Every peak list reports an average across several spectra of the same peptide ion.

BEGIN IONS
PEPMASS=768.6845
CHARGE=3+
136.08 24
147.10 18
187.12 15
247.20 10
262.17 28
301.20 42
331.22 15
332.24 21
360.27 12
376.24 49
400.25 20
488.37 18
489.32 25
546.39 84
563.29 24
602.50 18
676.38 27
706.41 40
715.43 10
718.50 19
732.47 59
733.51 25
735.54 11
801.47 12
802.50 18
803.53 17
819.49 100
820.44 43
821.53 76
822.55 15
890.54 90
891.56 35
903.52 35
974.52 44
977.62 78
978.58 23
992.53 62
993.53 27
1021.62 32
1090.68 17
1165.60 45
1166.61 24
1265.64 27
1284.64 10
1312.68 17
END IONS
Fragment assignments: 136.08 [imm(Y)], 147.10 [y1], 262.17 [y2], 301.20 [b2], 376.24 [y3], 489.32 [y4], 546.39 [y5], 563.29 [b4], 676.38 [b5], 715.43 [y6-NH3], 732.47 [y6], 733.51 [y6 13C], 801.47 [y7-H2O], 802.50 [b7-H2O or y7-NH3], 819.49 [y7], 890.54 [y8], 891.56 [y8 13C], 903.52 [b8-H2O], 974.52 [b9-H2O], 992.53 [b9], 993.53 [b9 13C], 1021.62 [y9], 1165.60 [y11], 1166.61 [y11 13C], 1265.64 [b12-H2O], 1312.68 [y12]
Top candidate: YHFDLSGTAFGSMASWGLNDK
Assignment confidence: very strong, 99%
Chemical formula: C104H146N26O32S
Share of listed intensity explained: 67%
Cleavages seen: 14 of 20
Residues the ladder does not order: Y1-H2, F3-D4, S6-A9, G11-S12

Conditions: Material from Zea mays was analysed. The data were collected using HCD fragmentation. The fragment scans are low resolution (about ±0.5 m/z).